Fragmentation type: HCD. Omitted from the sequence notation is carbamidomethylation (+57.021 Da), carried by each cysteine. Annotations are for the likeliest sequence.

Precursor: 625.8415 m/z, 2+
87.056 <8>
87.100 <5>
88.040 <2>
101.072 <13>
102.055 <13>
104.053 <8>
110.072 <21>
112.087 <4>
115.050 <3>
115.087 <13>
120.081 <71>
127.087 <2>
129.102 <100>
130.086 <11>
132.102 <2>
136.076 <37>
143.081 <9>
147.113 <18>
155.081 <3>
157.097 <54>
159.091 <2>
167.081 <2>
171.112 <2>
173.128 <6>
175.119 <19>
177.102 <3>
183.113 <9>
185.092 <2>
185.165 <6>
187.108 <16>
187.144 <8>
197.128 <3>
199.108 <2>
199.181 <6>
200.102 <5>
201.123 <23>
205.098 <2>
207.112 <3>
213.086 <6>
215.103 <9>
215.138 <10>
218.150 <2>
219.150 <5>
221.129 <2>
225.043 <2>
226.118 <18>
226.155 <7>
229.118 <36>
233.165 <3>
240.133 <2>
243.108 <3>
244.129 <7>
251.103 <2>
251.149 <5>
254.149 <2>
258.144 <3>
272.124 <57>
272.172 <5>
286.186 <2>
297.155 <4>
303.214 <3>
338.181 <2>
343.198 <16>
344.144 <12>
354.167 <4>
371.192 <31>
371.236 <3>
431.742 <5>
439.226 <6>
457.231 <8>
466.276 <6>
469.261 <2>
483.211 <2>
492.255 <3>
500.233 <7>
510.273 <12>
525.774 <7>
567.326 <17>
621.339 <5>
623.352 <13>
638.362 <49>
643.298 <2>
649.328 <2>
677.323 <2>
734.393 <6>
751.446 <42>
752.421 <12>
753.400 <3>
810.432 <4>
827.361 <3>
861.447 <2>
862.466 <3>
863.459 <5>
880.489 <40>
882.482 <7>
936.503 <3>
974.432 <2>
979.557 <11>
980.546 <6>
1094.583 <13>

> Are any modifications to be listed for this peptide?
Reportable modification: yes; carbamylation on the N-terminus.

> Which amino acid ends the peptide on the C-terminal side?
K, lysine.

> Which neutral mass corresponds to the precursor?
Applying (m/z − 1.00728) × 2 yields 1249.668 Da.

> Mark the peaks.
147.113 (y1), 303.214 (y2), 466.276 (y3), 567.326 (y4), 638.362 (y5), 751.446 (y6), 880.489 (y7), 979.557 (y8), 1094.583 (y9), 157.097 (b1), 272.124 (b2), 371.192 (b3), 500.233 (b4), 130.086 (y1-NH3), 286.186 (y2-NH3), 621.339 (y5-NH3), 863.459 (y7-NH3), 431.742 (y7-H2O++), 129.102 (a1), 244.129 (a2), 343.198 (a3), 187.108 (int(DV-CO)), 201.123 (int(VE-CO)), 215.103 (int(DV)), 229.118 (int(VE)), 344.144 (int(DVE)), 457.231 (int(DVEI)), 492.255 (int(ATYR)), 88.040 (immonium D), 102.055 (immonium E), 112.087 (immonium R-NH3), 136.076 (immonium Y)

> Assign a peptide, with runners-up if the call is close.
[+43.0058]-LDVEIATYRK
Probability correct: 0.99

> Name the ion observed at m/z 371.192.
m/z 371.192 represents b3, namely the first 3 residues (LDV), charge 1+.

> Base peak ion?
Ion a1 is the peak at m/z 129.102: the first residue (L), charge 1+, minus CO.

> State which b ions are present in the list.
b1, b2, b3 and b4.

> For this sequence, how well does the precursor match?
Against the calculated m/z of 625.8406, the error is +1.4 ppm.